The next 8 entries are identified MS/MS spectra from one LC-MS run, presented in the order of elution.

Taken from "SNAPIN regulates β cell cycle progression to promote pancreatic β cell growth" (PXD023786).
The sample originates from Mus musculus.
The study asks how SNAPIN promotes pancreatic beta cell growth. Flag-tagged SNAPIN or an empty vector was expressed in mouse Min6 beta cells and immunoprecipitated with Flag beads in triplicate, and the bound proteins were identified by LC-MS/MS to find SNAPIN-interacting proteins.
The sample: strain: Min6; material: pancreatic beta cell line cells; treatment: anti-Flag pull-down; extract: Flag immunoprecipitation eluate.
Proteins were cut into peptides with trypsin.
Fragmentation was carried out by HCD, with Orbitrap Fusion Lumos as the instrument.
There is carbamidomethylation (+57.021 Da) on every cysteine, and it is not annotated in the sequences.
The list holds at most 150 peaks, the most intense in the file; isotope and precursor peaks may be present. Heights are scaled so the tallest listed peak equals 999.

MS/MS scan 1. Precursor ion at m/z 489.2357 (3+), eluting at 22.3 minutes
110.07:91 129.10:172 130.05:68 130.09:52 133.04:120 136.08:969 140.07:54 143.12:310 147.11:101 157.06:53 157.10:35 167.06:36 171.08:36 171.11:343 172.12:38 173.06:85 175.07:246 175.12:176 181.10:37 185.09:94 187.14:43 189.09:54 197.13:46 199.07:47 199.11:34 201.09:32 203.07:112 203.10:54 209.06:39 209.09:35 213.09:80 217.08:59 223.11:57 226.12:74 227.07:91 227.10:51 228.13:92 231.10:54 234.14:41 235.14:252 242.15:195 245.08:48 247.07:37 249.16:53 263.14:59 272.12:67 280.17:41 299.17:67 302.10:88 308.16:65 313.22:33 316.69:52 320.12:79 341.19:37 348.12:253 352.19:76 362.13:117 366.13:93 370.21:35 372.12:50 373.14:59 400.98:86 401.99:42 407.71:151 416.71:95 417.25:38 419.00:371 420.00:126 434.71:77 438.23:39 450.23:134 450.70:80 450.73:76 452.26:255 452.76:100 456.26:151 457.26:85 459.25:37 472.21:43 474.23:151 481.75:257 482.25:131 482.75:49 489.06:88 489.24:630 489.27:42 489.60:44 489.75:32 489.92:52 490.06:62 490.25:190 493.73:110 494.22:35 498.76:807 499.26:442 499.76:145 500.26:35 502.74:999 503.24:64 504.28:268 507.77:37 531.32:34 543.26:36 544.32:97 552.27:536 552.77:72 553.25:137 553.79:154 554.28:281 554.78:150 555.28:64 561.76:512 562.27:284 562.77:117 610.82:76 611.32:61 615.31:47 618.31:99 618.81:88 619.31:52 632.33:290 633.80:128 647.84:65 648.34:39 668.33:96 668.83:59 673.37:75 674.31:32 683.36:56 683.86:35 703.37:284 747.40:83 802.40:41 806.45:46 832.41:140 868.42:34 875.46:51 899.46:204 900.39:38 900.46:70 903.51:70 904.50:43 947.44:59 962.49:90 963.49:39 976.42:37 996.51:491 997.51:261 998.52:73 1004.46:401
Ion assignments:
561.76	y9(2+)
562.27	y9(2+)+i
481.75	y8(2+)
129.10	y1-18
553.25	y9-17(2+)
482.25	y8(2+)+i
133.04	imm C(cam)
562.77	y9(2+)+2i
147.11	y1
618.31	y10(2+)
962.49	y8
618.81	y10(2+)+i
747.40	y6
213.09	b2-18
203.10	a2
231.10	b2
316.69	y5(2+)
619.31	y10(2+)+2i
130.09	y1-17
875.46	y7
482.75	y8(2+)+2i
234.14	y2
438.23	y7(2+)
963.49	y8+i
Candidate: ETICSQDERISK (fairly confident, 90%)
Formula: C58H100N18O24S
Mass error: -1.8 ppm
Protein's organism: Mus musculus
Probable co-eluting peptide: VAAVQPPEEGPSRK, charge 3, m/z 488.93; its peaks: b2 171.11, b3 242.15, y5 544.32, y6 673.37, y7 802.40, y8 899.46, y9 996.51

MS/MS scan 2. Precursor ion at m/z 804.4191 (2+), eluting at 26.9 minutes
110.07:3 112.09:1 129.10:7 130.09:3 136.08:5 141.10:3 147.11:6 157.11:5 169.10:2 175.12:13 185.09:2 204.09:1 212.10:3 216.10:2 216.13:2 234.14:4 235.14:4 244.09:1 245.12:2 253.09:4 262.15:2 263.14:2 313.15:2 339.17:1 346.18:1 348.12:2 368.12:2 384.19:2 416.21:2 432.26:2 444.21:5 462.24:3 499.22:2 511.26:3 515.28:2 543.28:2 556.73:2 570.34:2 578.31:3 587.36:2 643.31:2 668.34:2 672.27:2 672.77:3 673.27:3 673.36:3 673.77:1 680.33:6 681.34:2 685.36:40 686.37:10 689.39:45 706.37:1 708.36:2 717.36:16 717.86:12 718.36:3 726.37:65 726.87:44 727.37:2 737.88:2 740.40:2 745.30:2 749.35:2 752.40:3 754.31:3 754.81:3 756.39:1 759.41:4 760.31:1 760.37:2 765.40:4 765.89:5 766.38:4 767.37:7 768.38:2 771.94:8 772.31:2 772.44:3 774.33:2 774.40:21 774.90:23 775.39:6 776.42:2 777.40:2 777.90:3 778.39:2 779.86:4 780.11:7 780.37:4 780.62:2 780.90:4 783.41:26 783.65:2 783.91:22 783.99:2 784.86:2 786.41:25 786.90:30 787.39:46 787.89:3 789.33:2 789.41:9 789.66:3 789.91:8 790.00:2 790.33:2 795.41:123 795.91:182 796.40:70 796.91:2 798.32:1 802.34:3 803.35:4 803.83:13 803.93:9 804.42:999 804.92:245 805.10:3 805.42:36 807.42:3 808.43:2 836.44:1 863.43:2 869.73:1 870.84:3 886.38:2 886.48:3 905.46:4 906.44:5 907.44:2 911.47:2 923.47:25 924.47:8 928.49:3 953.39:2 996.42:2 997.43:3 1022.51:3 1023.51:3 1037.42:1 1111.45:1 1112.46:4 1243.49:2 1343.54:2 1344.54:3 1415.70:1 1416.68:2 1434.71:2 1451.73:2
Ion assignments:
804.42	p(2+)
804.92	p(2+)+i
795.91	p-17(2+)
795.41	p-18(2+)
796.40	p-17(2+)+i
726.37	y13(2+)
726.87	y13(2+)+i
685.36	b6
805.42	p(2+)+2i
923.47	y8
717.36	b13(2+)
175.12	y1
717.86	b13(2+)+i
686.37	b6+i
924.47	y8+i
680.33	y6
136.08	imm Y
157.11	y1-18
906.44	y8-17
905.46	y8-18
462.24	y8(2+)
718.36	b13(2+)+2i
141.10	internal PA-28
928.49	b8
668.34	b6-17
681.34	y6+i
911.47	b8-17
796.91	p-17(2+)+2i
907.44	y8-17+i
708.36	b13-18(2+)
570.34	b5
1451.73	y13
727.37	y13(2+)+2i
262.15	y2
245.12	y2-17
169.10	internal PA
1416.68	b13-17
1415.70	b13-18
112.09	imm R-17
836.44	y7
Candidate: RNVLSDSRPASYSR (fairly confident, 90%)
Formula: C66H110N24O23
Mass error: +3.8 ppm
Protein's organism: Mus musculus

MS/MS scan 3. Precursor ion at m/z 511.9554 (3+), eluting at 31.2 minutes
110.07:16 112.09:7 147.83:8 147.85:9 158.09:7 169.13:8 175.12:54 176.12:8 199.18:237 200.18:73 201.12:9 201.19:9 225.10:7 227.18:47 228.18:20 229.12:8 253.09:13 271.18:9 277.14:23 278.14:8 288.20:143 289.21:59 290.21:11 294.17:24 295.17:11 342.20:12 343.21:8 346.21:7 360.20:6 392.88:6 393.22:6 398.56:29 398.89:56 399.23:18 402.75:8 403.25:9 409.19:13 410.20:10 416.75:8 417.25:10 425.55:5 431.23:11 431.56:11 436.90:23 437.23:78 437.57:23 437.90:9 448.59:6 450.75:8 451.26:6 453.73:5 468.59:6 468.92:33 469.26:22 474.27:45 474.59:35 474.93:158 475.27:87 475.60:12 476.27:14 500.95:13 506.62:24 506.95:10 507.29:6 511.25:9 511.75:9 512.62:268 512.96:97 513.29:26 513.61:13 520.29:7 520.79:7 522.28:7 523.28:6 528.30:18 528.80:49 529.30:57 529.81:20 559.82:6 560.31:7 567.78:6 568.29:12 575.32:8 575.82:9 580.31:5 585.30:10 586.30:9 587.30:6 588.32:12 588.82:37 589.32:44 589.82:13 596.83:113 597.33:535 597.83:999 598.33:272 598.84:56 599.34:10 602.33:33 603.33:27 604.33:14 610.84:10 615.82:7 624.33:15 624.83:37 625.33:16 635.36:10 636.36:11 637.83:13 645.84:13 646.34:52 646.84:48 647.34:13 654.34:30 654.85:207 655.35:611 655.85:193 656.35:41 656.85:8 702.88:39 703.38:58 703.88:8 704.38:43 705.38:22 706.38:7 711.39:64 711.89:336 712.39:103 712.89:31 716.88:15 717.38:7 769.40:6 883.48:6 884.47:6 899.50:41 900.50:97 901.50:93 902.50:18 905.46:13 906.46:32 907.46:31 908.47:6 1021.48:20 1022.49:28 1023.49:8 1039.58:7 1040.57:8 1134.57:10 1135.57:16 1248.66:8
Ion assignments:
199.18	a2
288.20	y2
596.83	y10(2+)
200.18	a2+i
289.21	y2+i
703.38	y6
175.12	y1
227.18	b2
474.27	y4
704.38	y6+i
899.50	y8
602.33	y5
654.34	y11(2+)
603.33	y5+i
705.38	y6+2i
528.30	y9(2+)
110.07	imm H
604.33	y5+2i
342.20	b3
290.21	y2+2i
585.30	y5-17
635.36	b5
417.25	y3
271.18	y2-17
201.19	a2+2i
176.12	y1+i
158.09	y1-17
706.38	y6+3i
112.09	imm R-17
Candidate: LLDHRPVTQGEIR (confident, 99%)
Formula: C66H112N22O20
Mass error: +1.3 ppm
Protein's organism: Mus musculus

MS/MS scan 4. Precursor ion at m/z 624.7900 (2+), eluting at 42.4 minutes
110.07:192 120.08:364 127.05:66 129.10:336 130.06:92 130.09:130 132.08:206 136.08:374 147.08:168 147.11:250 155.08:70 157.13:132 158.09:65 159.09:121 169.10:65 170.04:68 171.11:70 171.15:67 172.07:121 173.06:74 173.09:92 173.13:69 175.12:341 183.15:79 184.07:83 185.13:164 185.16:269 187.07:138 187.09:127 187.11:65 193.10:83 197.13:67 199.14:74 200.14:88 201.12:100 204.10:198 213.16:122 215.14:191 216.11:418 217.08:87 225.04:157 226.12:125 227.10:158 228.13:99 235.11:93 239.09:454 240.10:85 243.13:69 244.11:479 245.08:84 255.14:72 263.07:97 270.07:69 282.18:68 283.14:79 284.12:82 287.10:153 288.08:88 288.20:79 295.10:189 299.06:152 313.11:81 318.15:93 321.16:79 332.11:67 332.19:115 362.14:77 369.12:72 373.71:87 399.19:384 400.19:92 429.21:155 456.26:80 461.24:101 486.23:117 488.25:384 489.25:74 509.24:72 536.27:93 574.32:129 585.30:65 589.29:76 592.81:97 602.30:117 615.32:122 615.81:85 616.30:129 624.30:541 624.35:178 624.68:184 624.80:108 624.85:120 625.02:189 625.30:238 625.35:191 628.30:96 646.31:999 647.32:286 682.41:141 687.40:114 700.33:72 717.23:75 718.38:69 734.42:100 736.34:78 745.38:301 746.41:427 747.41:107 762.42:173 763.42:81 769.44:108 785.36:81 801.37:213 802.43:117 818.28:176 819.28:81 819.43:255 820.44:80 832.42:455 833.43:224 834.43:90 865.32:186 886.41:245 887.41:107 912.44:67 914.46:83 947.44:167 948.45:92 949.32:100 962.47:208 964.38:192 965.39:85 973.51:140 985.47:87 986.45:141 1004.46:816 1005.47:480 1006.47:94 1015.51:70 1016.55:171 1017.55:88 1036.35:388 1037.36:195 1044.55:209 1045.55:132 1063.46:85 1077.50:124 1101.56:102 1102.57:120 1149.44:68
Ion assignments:
646.31	y6
1004.46	y10
1005.47	y10+i
244.11	b2
832.42	y8
216.11	a2
488.25	y4
175.12	y1
745.38	y7
647.32	y6+i
947.44	y9
986.45	y10-18
159.09	imm W
628.30	y6-18
1006.47	y10+2i
948.45	y9+i
589.29	y5
489.25	y4+i
158.09	y1-17
Candidate: GWGDSVGTPSER with an M+1 precursor (fairly confident, 90%)
Formula: C52H78N16O20

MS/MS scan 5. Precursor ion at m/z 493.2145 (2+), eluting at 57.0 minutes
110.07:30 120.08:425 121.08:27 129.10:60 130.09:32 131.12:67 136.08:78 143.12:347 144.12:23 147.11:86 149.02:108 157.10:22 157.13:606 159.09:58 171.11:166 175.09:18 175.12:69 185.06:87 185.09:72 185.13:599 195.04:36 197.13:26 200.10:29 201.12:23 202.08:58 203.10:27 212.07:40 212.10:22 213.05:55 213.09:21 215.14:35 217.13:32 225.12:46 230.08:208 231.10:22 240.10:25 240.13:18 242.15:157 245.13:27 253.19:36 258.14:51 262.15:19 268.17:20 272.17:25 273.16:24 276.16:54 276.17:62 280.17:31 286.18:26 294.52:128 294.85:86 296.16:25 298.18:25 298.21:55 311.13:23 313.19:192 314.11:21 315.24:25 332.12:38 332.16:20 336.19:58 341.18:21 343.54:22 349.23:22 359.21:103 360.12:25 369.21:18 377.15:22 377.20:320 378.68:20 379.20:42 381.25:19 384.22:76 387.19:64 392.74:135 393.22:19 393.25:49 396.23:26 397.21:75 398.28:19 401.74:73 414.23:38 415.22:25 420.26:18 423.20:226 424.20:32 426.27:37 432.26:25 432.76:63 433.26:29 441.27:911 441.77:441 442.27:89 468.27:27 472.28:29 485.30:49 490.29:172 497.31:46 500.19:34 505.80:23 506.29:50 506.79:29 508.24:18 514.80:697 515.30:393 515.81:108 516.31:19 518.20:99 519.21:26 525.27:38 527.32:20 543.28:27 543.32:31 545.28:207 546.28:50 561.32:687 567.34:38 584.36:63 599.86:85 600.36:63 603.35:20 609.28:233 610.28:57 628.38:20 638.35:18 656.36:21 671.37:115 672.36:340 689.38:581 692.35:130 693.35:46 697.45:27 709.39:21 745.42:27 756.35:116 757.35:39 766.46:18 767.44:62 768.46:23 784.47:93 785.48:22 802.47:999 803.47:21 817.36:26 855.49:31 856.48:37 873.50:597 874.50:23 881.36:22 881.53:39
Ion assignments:
120.08	imm F
609.28	y4
423.20	y3
230.08	b2
545.28	y4-64
692.35	y5-64
756.35	y5
359.21	y3-64
175.12	y1
276.17	y2
159.09	imm W
202.08	a2
610.28	y4+i
213.05	b2-17
546.28	y4-64+i
693.35	y5-64+i
212.07	b2-18
757.35	y5+i
424.20	y3+i
121.08	imm F+i
360.12	b3-17
377.15	b3
378.68	y5(2+)
Candidate: DNFWM(ox)TR (fairly confident, 90%)
Formula: C43H60N12O13S
Mass error: +2.1 ppm
Protein's organism: Mus musculus
Probable co-eluting peptide: LALQALTEK, charge 2, m/z 493.80; its peaks: y1 147.11, b2 185.13, y2 276.16, b3 298.21, y3 377.20, b4 426.27, y4 490.29, b5 497.31, y5 561.32, y6 689.38, y7 802.47, y8 873.50

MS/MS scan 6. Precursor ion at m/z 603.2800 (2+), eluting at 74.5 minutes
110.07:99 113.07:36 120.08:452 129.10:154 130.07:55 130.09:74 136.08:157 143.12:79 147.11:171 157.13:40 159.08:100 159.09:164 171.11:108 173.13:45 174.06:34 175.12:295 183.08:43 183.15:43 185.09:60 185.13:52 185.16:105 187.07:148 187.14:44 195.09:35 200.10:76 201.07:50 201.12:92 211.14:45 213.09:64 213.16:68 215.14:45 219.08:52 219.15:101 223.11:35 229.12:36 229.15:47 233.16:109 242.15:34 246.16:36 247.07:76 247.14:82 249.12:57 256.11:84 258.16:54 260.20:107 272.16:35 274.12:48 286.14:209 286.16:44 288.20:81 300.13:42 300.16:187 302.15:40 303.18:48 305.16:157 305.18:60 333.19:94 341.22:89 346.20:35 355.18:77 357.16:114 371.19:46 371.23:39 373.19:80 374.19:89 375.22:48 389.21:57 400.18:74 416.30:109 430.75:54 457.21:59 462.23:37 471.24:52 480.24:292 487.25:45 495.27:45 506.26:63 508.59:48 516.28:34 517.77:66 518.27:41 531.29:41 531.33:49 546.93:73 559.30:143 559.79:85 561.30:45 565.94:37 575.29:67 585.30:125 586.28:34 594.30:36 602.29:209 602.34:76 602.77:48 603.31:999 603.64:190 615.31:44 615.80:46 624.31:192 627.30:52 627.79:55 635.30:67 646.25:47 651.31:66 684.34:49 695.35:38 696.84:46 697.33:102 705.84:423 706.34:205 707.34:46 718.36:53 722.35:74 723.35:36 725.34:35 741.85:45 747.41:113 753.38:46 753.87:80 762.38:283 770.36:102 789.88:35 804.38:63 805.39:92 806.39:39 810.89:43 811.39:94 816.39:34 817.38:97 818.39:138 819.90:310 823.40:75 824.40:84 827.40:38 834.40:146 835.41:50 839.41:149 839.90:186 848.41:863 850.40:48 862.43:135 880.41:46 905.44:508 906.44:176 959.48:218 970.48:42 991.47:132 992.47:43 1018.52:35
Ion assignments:
480.24	y8(2+)
959.48	y8
147.11	y1
159.09	imm W
129.10	y1-18
862.43	y7
747.41	y6
333.19	y2
247.07	b2
130.09	y1-17
471.24	y8-18(2+)
219.08	a2
561.30	y4
462.23	y3
Candidate: MDPDSVVEWK (fairly confident, 90%)
Formula: C53H80N12O18S
Mass error: +1.7 ppm
Protein's organism: Mus musculus

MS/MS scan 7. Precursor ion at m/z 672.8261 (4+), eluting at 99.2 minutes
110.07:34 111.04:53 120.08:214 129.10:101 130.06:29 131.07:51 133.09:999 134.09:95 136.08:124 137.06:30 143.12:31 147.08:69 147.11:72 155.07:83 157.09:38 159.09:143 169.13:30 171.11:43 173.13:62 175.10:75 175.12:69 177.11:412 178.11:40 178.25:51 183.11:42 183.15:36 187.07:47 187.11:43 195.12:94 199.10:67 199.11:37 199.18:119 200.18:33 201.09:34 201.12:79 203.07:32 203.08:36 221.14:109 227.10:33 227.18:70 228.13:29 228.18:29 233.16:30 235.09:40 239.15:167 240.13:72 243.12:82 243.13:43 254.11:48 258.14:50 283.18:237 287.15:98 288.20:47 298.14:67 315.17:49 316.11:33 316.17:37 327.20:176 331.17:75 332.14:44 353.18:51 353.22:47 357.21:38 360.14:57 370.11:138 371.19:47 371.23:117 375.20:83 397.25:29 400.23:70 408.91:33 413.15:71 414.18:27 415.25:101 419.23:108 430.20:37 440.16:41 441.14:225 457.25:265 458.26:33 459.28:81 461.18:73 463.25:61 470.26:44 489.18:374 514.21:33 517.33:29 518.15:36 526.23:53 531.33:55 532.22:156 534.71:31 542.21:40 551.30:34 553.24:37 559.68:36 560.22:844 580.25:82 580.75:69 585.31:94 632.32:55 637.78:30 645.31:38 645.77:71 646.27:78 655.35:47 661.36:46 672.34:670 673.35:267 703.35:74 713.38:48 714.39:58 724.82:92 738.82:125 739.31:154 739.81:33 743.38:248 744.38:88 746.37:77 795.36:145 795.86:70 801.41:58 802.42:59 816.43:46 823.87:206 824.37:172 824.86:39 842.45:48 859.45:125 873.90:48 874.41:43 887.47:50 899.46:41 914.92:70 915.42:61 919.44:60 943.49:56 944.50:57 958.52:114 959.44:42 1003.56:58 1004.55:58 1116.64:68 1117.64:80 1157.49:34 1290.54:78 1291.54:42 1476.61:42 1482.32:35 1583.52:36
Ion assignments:
457.25	y5
743.38	y8
823.87	b14(2+)
824.37	b14(2+)+i
739.31	b12(2+)+i
795.36	b13(2+)
159.09	imm W
738.82	b12(2+)
585.31	y6
744.38	y8+i
580.25	b10(2+)
1290.54	b11
646.27	b11(2+)+i
645.77	b11(2+)
400.23	y4
914.92	b16-18(2+)
795.86	b13(2+)+i
175.12	y1
580.75	b10(2+)+i
915.42	b16-18(2+)+i
943.49	y10
842.45	y9
1291.54	b11+i
1476.61	b12
824.86	b14(2+)+2i
110.07	imm H
458.26	y5+i
739.81	b12(2+)+2i
203.07	b2
Candidate: SDPDHHIIEDMWLGVTVASQGPAGR (confident, 99%)
Formula: C116H178N34O38S
Mass error: -0.3 ppm
Protein's organism: Mus musculus

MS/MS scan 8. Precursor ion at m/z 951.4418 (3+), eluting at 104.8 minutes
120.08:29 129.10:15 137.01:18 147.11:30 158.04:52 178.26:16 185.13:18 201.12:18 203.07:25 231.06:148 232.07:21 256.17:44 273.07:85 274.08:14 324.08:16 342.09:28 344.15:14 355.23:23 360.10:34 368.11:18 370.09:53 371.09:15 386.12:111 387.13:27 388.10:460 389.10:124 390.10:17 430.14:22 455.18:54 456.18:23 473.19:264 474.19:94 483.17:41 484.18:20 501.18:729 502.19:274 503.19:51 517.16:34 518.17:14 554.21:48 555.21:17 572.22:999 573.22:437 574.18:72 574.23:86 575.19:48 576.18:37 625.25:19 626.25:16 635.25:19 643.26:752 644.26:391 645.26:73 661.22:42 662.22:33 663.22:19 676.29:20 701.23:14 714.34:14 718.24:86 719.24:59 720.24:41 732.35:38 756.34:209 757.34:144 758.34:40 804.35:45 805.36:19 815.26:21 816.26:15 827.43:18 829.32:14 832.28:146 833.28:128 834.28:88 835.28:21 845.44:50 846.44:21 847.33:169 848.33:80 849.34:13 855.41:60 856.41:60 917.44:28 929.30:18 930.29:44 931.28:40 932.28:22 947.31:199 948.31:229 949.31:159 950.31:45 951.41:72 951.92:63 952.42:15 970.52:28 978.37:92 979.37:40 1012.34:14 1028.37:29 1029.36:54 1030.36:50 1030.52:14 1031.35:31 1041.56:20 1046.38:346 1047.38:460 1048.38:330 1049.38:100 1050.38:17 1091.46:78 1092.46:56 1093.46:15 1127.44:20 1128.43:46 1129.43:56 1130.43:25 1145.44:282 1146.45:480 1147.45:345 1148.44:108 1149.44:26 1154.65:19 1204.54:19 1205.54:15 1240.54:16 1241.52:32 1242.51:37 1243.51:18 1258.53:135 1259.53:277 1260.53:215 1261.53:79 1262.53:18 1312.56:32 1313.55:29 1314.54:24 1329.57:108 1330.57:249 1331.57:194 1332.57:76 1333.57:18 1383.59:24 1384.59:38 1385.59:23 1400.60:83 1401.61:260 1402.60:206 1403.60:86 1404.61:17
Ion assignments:
847.33	y7
978.37	y8
848.33	y7+i
1091.46	y9
1092.46	y9+i
845.44	b8
979.37	y8+i
732.35	b7
147.11	y1
120.08	imm F
846.44	b8+i
1204.54	y10
635.25	y5
827.43	b8-18
129.10	y1-18
1093.46	y9+2i
1205.54	y10+i
829.32	y7-18
714.34	b7-18
849.34	y7+2i
Candidate: EISPFSALPDSTFQQILMPDEDDEK (fairly confident, 90%)
Formula: C125H190N28O46S
Mass error: -2.6 ppm
Protein's organism: Mus musculus